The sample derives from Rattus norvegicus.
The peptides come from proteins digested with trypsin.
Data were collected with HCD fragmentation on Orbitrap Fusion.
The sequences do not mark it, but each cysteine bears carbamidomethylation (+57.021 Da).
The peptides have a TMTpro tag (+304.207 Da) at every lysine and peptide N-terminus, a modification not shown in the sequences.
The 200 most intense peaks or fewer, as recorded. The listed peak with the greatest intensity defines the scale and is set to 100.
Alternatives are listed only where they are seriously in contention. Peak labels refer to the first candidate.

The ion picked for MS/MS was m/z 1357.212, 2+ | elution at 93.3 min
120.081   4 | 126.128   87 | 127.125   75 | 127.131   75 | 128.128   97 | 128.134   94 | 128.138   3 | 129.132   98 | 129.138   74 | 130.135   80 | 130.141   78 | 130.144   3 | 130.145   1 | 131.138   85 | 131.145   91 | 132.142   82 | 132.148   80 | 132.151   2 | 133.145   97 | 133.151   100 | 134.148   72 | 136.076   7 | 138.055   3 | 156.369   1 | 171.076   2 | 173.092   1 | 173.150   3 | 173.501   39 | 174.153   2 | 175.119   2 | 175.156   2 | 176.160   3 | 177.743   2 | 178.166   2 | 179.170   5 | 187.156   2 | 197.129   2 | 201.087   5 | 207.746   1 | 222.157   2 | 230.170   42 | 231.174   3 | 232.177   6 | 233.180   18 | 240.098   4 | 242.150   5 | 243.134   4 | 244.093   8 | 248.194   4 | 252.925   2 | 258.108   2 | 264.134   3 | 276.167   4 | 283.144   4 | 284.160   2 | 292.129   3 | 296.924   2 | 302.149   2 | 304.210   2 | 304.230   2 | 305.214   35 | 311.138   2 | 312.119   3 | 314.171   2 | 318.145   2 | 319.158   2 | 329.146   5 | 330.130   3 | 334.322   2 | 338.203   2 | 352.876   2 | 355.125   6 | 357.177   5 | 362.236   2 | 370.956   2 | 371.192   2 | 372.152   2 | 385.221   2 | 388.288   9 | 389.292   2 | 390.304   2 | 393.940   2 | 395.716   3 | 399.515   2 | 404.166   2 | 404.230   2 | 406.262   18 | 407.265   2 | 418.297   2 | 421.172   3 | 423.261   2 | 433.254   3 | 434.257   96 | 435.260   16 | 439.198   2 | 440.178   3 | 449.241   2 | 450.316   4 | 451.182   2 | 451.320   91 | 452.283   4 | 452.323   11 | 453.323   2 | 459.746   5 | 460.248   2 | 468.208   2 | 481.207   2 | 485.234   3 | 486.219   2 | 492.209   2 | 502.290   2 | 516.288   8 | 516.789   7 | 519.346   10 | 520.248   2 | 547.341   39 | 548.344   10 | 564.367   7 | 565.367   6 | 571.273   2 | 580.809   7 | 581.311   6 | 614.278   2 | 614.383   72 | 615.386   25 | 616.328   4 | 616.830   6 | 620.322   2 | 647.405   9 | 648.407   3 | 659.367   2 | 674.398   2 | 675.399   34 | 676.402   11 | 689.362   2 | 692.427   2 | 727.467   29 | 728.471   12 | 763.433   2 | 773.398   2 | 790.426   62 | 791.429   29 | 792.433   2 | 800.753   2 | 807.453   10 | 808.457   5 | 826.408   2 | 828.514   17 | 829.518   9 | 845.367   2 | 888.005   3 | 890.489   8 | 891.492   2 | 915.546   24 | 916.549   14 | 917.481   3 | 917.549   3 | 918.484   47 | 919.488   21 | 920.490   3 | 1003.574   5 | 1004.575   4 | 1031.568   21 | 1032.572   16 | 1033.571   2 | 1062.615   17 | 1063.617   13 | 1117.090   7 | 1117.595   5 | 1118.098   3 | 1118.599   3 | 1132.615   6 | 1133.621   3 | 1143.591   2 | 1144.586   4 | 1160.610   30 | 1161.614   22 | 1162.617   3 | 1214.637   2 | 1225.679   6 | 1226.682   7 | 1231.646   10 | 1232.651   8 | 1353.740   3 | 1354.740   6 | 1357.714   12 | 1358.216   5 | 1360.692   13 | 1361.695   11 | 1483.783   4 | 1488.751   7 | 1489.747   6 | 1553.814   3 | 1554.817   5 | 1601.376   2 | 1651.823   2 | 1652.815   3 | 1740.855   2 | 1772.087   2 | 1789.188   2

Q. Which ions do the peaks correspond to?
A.
ion	m/z
y1 +K	451.320
y2 +Y	614.383
y3 +L	727.467
y4 +T	828.514
y5 +S	915.546
y6 +F	1062.615
y7 +Y	1225.679
y8 +Q	1353.740
y10 +AE	1553.814
b1 +E	434.257
b2 +L	547.341
b3 +Q	675.399
b4 +D	790.426
b5 +Q	918.484
b6 +L	1031.568
b7 +E	1160.610
b8 +A	1231.646
b9 +E	1360.692
b10 +Q	1488.751
b11 +Y	1651.823
b4-NH3	773.398
b7-NH3	1143.591
a1	406.262
a2	519.346
a3	647.405
a5	890.489
a6	1003.574
a7	1132.615
internal-EA-CO	173.092
internal-EA	201.087
internal-EQ-H2O	240.098
internal-LQ	242.150
internal-LE	243.134
internal-QD	244.093
internal-EQ	258.108
internal-QY-CO	264.134
internal-YF-CO	283.144
internal-QY	292.129
internal-YF	311.138
internal-EAE-H2O	312.119
internal-LEA	314.171
internal-AEQ	329.146
internal-EAE	330.130
internal-LQD	357.177
internal-QLE	371.192
internal-QDQ	372.152
internal-EQY	421.172
internal-QYF	439.198
internal-FSTL	449.241
internal-LQDQ	485.234
internal-DQLE	486.219
internal-AEQY	492.209
imm F	120.081
imm Y	136.076
whole tag	305.214
reporter	126.128
reporter	127.125
reporter	127.131
reporter	128.128
reporter	128.134
reporter	128.138
reporter	129.132
reporter	129.138
reporter	130.135
reporter	130.141
reporter	130.144
reporter	130.145
reporter	131.138
reporter	131.145
reporter	132.142
reporter	132.148
reporter	132.151
reporter	133.145
reporter	133.151
reporter	134.148
a1 iso1	407.265
b1 iso1	435.260
y1 iso1	452.323
y1 iso2	453.323
b2 iso1	548.344
y2 iso1	615.386
a3 iso1	648.407
b3 iso1	676.402
y3 iso1	728.471
b4 iso1	791.429
b4 iso2	792.433
y4 iso1	829.518
a5 iso1	891.492
y5 iso1	916.549
y5 iso2	917.549
b5 iso1	919.488
b5 iso2	920.490
a6 iso1	1004.575
b6 iso1	1032.572
b6 iso2	1033.571
y6 iso1	1063.617
a7 iso1	1133.621
b7 iso1	1161.614
b7 iso2	1162.617
y7 iso1	1226.682
b8 iso1	1232.651
y8 iso1	1354.740
b9 iso1	1361.695
b10 iso1	1489.747
y10 iso1	1554.817
b11 iso1	1652.815

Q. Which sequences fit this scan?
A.
* ELQDQLEAEQYFSTLYK - 99%